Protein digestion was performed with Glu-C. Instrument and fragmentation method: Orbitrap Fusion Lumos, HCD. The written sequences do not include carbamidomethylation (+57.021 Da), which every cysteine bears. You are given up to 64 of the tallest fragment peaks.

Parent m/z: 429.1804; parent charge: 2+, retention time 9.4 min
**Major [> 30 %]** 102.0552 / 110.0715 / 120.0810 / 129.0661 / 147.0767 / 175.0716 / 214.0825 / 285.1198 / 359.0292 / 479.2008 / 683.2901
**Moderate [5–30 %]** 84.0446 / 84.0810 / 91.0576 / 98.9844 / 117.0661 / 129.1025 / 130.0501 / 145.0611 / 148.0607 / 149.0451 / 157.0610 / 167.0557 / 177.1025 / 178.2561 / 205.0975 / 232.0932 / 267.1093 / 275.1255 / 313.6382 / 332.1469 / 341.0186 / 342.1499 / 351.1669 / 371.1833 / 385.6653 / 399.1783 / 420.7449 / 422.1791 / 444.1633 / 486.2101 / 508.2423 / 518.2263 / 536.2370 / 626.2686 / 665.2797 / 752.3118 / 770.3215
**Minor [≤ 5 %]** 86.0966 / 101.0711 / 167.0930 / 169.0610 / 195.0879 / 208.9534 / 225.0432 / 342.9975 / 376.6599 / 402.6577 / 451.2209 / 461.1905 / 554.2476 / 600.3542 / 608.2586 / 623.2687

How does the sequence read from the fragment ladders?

Precursor: m/z 429.1804; charge: 2+; neutral mass: 856.346 Da.

Series: y; read from: C-terminus; start: water plus a proton (19.018):
y1 148.0607: +129.0429 = E
y2 285.1198: +137.0591 = H
y3 422.1791: +137.0593 = H
y4 479.2008: +57.0217 = G
y5 626.2686: +147.0678 = F
y6 683.2901: +57.0215 = G
y7 770.3215: +87.0314 = S
The whole peptide (MH+) lies 87.03 above the last y ion, matching S

Beginning at a proton (1.007), read the b ions from the N-terminus:
b2 175.0716: +174.0643 = perhaps S + S
b3 232.0932: +57.0216 = G

Peptide matched to the spectrum: SSGFGHHE, computed mass 856.346 Da.

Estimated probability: 99%
Ions assigned:
m/z 84.0446: immonium E-H2O
m/z 102.0552: immonium E
m/z 110.0715: immonium H
m/z 117.0661: int SG-CO
m/z 120.0810: immonium F
m/z 130.0501: y1-H2O
m/z 145.0611: int SG
m/z 147.0767: a2
m/z 148.0607: y1
m/z 157.0610: b2-H2O
m/z 167.0930: int GH-CO
m/z 175.0716: b2
m/z 177.1025: int GF-CO
m/z 195.0879: int GH
m/z 205.0975: int GF
m/z 214.0825: b3-H2O
m/z 232.0932: b3
m/z 267.1093: y2-H2O
m/z 275.1255: int HH
m/z 285.1198: y2
m/z 313.6382: y5 2+
m/z 332.1469: int GHH
m/z 342.1499: y6 2+
m/z 376.6599: y7-H2O 2+
m/z 385.6653: y7 2+
m/z 399.1783: int GFGH
m/z 422.1791: y3
m/z 461.1905: y4-H2O
m/z 479.2008: y4
m/z 608.2586: y5-H2O
m/z 626.2686: y5
m/z 665.2797: y6-H2O
m/z 683.2901: y6
m/z 752.3118: y7-H2O
m/z 770.3215: y7